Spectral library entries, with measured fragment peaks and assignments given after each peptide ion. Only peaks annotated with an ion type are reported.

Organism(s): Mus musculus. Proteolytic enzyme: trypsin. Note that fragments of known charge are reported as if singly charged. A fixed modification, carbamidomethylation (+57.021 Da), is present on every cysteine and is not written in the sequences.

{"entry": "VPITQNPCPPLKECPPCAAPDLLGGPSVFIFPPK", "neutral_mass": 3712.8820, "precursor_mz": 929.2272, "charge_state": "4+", "mz_values": [120.081, 129.102, 130.086, 147.112, 167.081, 185.091, 197.128, 213.087, 244.165, 284.124, 326.170, 341.217, 393.247, 411.258, 439.250, 488.287, 497.216, 539.322, 554.291, 653.360, 748.436, 792.443, 910.444, 1031.596, 1088.617, 1145.632, 1258.718, 1583.881, 1634.795, 1731.833, 2131.008, 2343.083], "intensity_values": [7, 7, 4, 8, 4, 5, 4, 35, 13, 8, 28, 67, 4, 7, 8, 18, 7, 7, 6, 27, 14, 8, 29, 32, 26, 100, 20, 9, 42, 6, 61, 30], "assignment": ["imm. F", "y1-H2O", "y1-NH3", "y1", "internal PS-H2O", "internal PS", "b2", "internal PD", "y2", "internal APD", "internal PDL", "y3", "b4-H2O", "b4", "internal PDLL", "y4", "internal PPCAA", "b5", "internal PITQN", "b6", "y6", "y15 2+", "b8", "y9", "y10", "y11", "y12", "y15", "b14", "b15", "b19", "b21"]}
Confidence: 99%